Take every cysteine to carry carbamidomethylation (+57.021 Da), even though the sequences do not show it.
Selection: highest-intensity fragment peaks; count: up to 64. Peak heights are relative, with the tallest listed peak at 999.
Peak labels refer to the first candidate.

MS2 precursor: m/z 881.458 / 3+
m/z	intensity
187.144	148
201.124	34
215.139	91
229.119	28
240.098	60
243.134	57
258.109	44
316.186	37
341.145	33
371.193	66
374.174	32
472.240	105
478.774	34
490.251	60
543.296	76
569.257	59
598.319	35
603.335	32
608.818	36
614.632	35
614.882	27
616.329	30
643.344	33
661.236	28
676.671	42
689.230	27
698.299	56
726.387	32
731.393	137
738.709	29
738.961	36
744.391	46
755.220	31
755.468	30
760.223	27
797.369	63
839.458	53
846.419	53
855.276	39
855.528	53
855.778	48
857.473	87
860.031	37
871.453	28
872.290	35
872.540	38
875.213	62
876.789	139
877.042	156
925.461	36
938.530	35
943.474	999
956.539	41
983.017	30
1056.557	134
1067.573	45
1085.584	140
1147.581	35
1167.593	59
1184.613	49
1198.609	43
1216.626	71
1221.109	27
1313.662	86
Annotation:
a2+: 187.144
int. VE-CO: 201.124
b2+: 215.139
int. VE: 229.119
int. EQ-H2O: 240.098
int. LE: 243.134
int. EQ: 258.109
b3+: 316.186
int. PDGA: 341.145
int. LEQ: 371.193
int. EML: 374.174
y9++: 472.240
y4+: 490.251
int. PDGALD: 569.257
b6-H2O+: 598.319
y5+: 603.335
b6+: 616.329
y7+: 731.393
b7+: 744.391
b8-H2O+: 839.458
y8+: 846.419
b8+: 857.473
y9-H2O+: 925.461
b9-H2O+: 938.530
y9+: 943.474
b9+: 956.539
y10+: 1056.557
b10-H2O+: 1067.573
b10+: 1085.584
y11-NH3+: 1167.593
y11+: 1184.613
b11-H2O+: 1198.609
b11+: 1216.626
y12+: 1313.662
Ranked matches:
- TITTQAQIVEMLEQLPDGALDEVK (prob. 99%)
Formula: C114H192N28O41S
Monoisotopic mass: 2641.3520 Da
Matched intensity: 69%
Cleavages seen: 16 of 23
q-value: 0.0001
Protein: Ssr6048 protein (ssr6048, Q6YRV6)
Location: 2-25
Taxon: Synechocystis sp.
Observed mass: 2641.352 Da
Order taken from the database: T1-I2, T4-A6, G18-A19, D21-K24

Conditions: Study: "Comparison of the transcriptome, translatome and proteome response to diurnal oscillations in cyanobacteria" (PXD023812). Material from Synechocystis sp. PCC 6803 substr. GT-I was analysed. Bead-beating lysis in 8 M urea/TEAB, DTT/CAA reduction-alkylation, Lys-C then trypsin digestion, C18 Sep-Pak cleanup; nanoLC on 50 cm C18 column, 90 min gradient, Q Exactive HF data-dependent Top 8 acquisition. Sample conditions: strain: PCC 6803 substrain GT-I; material: cells; medium: BG-11; setting: turbidostat photobioreactor, artificial day-night light regime, 7% CO2. Protease: trypsin. Instrument: Q Exactive HF; fragmentation: HCD.